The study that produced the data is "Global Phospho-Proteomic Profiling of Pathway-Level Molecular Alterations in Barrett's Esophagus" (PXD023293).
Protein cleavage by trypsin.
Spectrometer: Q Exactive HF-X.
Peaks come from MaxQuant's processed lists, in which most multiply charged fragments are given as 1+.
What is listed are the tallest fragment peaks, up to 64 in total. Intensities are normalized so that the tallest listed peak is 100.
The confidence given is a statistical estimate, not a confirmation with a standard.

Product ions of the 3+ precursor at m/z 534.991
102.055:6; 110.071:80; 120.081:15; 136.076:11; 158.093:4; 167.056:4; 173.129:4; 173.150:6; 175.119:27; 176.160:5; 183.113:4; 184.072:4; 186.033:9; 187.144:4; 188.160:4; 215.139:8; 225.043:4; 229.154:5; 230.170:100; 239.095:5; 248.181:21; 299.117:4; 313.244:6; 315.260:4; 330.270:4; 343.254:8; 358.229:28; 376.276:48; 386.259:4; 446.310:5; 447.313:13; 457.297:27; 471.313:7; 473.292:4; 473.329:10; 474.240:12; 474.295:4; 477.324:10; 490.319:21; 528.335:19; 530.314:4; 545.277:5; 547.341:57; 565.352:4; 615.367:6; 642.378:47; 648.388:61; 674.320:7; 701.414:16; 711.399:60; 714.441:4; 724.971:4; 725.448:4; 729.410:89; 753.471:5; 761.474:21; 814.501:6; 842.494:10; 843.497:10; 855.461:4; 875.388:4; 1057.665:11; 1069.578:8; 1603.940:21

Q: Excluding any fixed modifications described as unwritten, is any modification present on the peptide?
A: Yes; a TMT 6/10/11-plex tag on the N-terminus and a TMT 6/10/11-plex tag on K11.

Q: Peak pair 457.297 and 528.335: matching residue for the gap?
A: The match is alanine (A): gap 71.038, residue mass 71.037.

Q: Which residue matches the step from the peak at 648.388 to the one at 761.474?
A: The step is 113.086; leucine or isoleucine (L/I) has residue mass 113.084 and matches it.

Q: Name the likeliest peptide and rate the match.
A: (+229.16)-QVANSIITGNK(+229.16) (confidence 99%)

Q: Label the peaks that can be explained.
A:
m/z 376.276: y1
m/z 490.319: y2
m/z 547.341: y3
m/z 648.388: y4
m/z 761.474: y5
m/z 358.229: b1
m/z 457.297: b2
m/z 528.335: b3
m/z 642.378: b4
m/z 729.410: b5
m/z 842.494: b6
m/z 473.292: y2-NH3
m/z 530.314: y3-NH3
m/z 711.399: b5-H2O
m/z 701.414: a5
m/z 814.501: a6
m/z 187.144: int IT-CO
m/z 215.139: int IT
m/z 230.170: cleaved tag
m/z 843.497: b6 iso1